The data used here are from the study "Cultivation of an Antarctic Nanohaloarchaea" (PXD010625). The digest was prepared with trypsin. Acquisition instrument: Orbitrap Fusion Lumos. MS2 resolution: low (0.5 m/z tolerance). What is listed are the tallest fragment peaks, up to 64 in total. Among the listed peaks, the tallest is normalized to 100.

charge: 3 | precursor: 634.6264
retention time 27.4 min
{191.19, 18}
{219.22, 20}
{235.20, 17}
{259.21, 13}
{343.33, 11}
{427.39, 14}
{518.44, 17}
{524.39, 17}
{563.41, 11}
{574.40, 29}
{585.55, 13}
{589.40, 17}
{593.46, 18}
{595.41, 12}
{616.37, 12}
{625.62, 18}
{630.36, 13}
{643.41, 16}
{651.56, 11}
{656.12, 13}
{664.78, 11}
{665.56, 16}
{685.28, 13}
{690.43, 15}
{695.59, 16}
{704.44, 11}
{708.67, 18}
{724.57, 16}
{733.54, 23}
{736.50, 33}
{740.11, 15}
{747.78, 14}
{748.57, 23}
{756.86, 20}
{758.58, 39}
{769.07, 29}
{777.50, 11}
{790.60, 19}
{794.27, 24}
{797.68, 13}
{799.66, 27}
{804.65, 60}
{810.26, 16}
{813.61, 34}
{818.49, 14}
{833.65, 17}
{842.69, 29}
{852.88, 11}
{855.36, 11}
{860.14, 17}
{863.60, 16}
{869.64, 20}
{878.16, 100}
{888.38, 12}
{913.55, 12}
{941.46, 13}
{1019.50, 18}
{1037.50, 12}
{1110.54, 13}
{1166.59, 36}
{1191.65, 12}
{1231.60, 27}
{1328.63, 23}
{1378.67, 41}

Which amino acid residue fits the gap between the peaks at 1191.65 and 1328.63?
The residue mass of histidine (H) is 137.06, which matches the gap of 136.98.

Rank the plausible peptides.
{"FAAPHPDPQETHPSLEE": "99%"}

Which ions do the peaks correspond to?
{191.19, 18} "a2"
{219.22, 20} "b2"
{235.20, 17} "unassigned"
{259.21, 13} "y2-H2O"
{343.33, 11} "unassigned"
{427.39, 14} "unassigned"
{518.44, 17} "unassigned"
{524.39, 17} "b5"
{563.41, 11} "unassigned"
{574.40, 29} "y5"
{585.55, 13} "unassigned"
{589.40, 17} "unassigned"
{593.46, 18} "unassigned"
{595.41, 12} "unassigned"
{616.37, 12} "unassigned"
{625.62, 18} "unassigned"
{630.36, 13} "unassigned"
{643.41, 16} "unassigned"
{651.56, 11} "unassigned"
{656.12, 13} "b12-H2O^2+"
{664.78, 11} "b12^2+"
{665.56, 16} "unassigned"
{685.28, 13} "unassigned"
{690.43, 15} "unassigned"
{695.59, 16} "unassigned"
{704.44, 11} "b13-H2O^2+"
{708.67, 18} "unassigned"
{724.57, 16} "unassigned"
{733.54, 23} "unassigned"
{736.50, 33} "b7"
{740.11, 15} "unassigned"
{747.78, 14} "unassigned"
{748.57, 23} "unassigned"
{756.86, 20} "b14^2+"
{758.58, 39} "y13^2+"
{769.07, 29} "unassigned"
{777.50, 11} "unassigned"
{790.60, 19} "unassigned"
{794.27, 24} "unassigned"
{797.68, 13} "unassigned"
{799.66, 27} "unassigned"
{804.65, 60} "b15-H2O^2+"
{810.26, 16} "unassigned"
{813.61, 34} "b15^2+"
{818.49, 14} "unassigned"
{833.65, 17} "unassigned"
{842.69, 29} "y15^2+"
{852.88, 11} "unassigned"
{855.36, 11} "unassigned"
{860.14, 17} "unassigned"
{863.60, 16} "unassigned"
{869.64, 20} "unassigned"
{878.16, 100} "y16^2+ or b16^2+"
{888.38, 12} "unassigned"
{913.55, 12} "unassigned"
{941.46, 13} "y8"
{1019.50, 18} "unassigned"
{1037.50, 12} "unassigned"
{1110.54, 13} "unassigned"
{1166.59, 36} "y10"
{1191.65, 12} "b11"
{1231.60, 27} "unassigned"
{1328.63, 23} "b12"
{1378.67, 41} "y12"